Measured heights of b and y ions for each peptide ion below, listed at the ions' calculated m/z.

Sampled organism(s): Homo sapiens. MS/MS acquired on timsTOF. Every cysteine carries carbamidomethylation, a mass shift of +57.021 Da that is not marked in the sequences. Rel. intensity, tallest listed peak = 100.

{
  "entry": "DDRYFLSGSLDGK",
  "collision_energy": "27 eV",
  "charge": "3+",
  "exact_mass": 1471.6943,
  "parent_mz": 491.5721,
  "ions": [[319.161, 17, "y3"], [387.162, 30, "b3"], [432.245, 34, "y4"], [519.277, 23, "y5"], [550.226, 31, "b4"], [576.299, 64, "y6"], [663.331, 100, "y7"], [697.294, 42, "b5"], [776.415, 10, "y8"], [810.378, 21, "b6"], [897.410, 21, "b7"], [954.432, 21, "b8"]]
}

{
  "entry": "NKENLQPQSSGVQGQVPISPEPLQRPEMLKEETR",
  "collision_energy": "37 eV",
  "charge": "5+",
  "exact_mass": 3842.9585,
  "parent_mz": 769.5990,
  "ions": [[276.167, 49, "y2"], [372.188, 51, "b3"], [405.209, 54, "y3"], [486.231, 43, "b4"], [518.261, 52, "y8^2"], [520.262, 100, "b9^2"], [534.252, 23, "y4"], [592.289, 65, "b11^2"], [599.315, 44, "b5"], [705.852, 77, "b13^2"], [727.373, 31, "b6"], [734.363, 62, "b14^2"], [813.935, 66, "y13^2"], [824.426, 32, "b7"], [878.457, 56, "y14^2"], [926.983, 32, "y15^2"], [952.485, 60, "b8"], [970.499, 69, "y16^2"], [1027.041, 71, "y17^2"], [1035.514, 7, "y8"], [1075.567, 87, "y18^2"], [1132.567, 29, "y9"], [1183.570, 37, "b11"], [1282.639, 56, "b12"]]
}

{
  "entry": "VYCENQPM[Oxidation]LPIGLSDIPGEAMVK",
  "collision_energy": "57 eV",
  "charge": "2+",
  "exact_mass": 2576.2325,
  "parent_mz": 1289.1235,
  "ions": [[377.222, 61, "y3"], [423.170, 54, "b3"], [448.259, 50, "y4"], [552.212, 48, "b4"], [577.301, 65, "y5"], [666.255, 33, "b5"], [731.376, 100, "y7"], [794.314, 78, "b6"], [844.460, 37, "y8"], [891.367, 32, "b7"], [1046.519, 29, "y10"], [1151.486, 42, "b9"], [1216.624, 37, "y12"], [1426.761, 6, "y14"]]
}

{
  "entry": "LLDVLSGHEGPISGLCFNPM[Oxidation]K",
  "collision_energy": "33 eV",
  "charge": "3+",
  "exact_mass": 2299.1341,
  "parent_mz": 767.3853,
  "ions": [[342.202, 56, "b3"], [391.201, 58, "y3"], [441.271, 100, "b4"], [505.244, 100, "y4"], [559.796, 90, "b11^2"], [616.338, 96, "b12^2"], [641.387, 65, "b6"], [652.312, 19, "y5"], [659.854, 61, "b13^2"], [668.823, 55, "y12^2"], [744.906, 75, "b15^2"], [812.343, 37, "y6"], [830.385, 57, "y15^2"], [873.901, 52, "y16^2"], [925.427, 38, "y7"], [930.443, 70, "y17^2"], [979.977, 71, "y18^2"], [982.448, 69, "y8"], [1021.531, 54, "b10"], [1037.490, 38, "y19^2"], [1069.480, 50, "y9"], [1118.584, 35, "b11"]]
}

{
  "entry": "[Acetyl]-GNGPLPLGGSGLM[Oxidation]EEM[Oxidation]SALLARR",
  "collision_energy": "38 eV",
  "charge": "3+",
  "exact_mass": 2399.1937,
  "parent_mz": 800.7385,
  "ions": [[331.220, 49, "y2"], [368.156, 100, "b4"], [481.241, 75, "b5"], [596.311, 14, "y10^2"], [855.419, 30, "y16^2"], [911.961, 55, "y17^2"], [960.487, 21, "y18^2"], [1017.030, 53, "y19^2"]]
}

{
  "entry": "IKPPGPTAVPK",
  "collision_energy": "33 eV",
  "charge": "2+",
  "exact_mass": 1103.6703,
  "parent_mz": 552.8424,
  "ions": [[244.166, 100, "y2"], [339.239, 61, "b3"], [612.372, 62, "y6"], [669.393, 89, "y7"], [762.451, 33, "b8"], [766.446, 75, "y8"], [861.519, 34, "b9"], [863.499, 92, "y9"]]
}

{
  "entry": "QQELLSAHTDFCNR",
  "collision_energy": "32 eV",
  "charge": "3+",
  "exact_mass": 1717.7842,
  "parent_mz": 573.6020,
  "ions": [[475.201, 36, "y7^2"], [510.719, 55, "y8^2"], [554.235, 57, "y9^2"], [596.261, 55, "y4"], [610.777, 100, "y10^2"], [667.320, 68, "y11^2"], [711.288, 35, "y5"], [731.841, 24, "y12^2"], [795.870, 57, "y13^2"], [812.336, 46, "y6"], [949.394, 25, "y7"], [1020.432, 24, "y8"], [1107.464, 33, "y9"], [1220.548, 39, "y10"]]
}